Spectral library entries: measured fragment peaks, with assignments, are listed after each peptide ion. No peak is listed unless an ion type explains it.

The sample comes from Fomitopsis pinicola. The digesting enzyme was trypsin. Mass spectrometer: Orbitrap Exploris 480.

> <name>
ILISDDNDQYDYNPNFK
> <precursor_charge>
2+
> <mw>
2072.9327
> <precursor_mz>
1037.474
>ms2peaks
'147.11','8' (y1)
'199.18','69' (a2)
'212.10','11' (internal NP)
'227.18','100' (b2)
'505.28','94' (y4)
'619.32','15' (y5)
'782.39','16' (y6)
'897.41','29' (y7)
'1060.48','19' (y8)
'1171.49','11' (y9-NH3)
'1734.67','19' (y14)
Match confidence: 0.99

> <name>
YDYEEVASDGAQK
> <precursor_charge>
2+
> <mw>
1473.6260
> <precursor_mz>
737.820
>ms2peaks
'129.10','4' (y1-H2O)
'136.08','100' (imm(Y))
'147.11','3' (y1)
'251.10','20' (a2)
'257.16','4' (y2-H2O)
'258.14','6' (y2-NH3)
'259.09','6' (internal EE)
'265.12','8' (internal YE-CO)
'275.17','8' (y2)
'279.10','30' (b2)
'293.11','15' (internal YE)
'403.23','15' (y4)
'422.16','9' (internal YEE)
'442.16','7' (b3)
'518.26','9' (y5)
'605.29','17' (y6)
'676.33','39' (y7)
'775.40','18' (y8)
'904.44','23' (y9)
'1015.47','5' (y10-H2O)
'1033.48','9' (y10)
'1196.54','10' (y11)
'1311.56','5' (y12)
Match confidence: 0.99